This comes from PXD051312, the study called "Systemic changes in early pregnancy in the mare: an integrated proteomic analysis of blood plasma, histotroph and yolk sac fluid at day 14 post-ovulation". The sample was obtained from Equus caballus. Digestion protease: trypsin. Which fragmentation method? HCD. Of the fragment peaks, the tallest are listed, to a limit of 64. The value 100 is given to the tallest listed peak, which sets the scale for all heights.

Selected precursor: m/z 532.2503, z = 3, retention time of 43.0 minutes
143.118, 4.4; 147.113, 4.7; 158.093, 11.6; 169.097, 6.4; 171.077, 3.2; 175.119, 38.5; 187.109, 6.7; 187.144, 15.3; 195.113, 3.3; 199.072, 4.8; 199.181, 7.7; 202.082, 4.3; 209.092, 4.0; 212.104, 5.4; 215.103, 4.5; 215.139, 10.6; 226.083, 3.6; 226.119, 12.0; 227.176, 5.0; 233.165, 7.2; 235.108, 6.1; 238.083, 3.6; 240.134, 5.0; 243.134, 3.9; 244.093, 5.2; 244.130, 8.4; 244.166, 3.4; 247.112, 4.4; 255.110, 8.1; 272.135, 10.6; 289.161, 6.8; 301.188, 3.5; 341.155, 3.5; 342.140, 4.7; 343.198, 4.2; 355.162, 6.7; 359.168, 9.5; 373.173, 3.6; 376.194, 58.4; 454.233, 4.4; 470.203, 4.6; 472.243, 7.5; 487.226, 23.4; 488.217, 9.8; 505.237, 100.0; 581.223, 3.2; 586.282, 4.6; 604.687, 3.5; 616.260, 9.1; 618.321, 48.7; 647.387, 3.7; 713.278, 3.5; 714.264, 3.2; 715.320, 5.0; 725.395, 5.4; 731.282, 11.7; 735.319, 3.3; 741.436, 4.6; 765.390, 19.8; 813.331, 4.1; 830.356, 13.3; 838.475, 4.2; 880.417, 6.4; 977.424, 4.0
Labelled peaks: 175.119 y1, 289.161 y2, 376.194 y3, 505.237 y4, 618.321 y5, 765.390 y6, 880.417 y7, 215.103 b2, 343.198 b3, 472.243 b4, 586.282 b5, 715.320 b6, 830.356 b7, 977.424 b8, 158.093 y1-17, 272.135 y2-17, 359.168 y3-17, 487.226 y4-18, 454.233 b4-18, 813.331 b7-17, 187.109 a2, 202.082 internal SN, 215.139 internal LE-28, 226.083 internal EN-18, 243.134 internal LE, 244.093 internal EN, 244.130 internal DK, 355.162 internal DKE-18, 373.173 internal DKE
Top candidate: VDKENEDFLESNR
Chance of being right: 0.99
Modified residues: none; Formula: C66H103N19O27; Calculated mass: 1593.7271 Da; Precursor error: +1.2 ppm; Matched intensity: 69%; Bond coverage: 11 of 12; Protein: Ceruloplasmin (CP, F6PQ46); Position in protein: 245-257; Protein's organism: Equus caballus; Order not shown by the fragments: V1-D2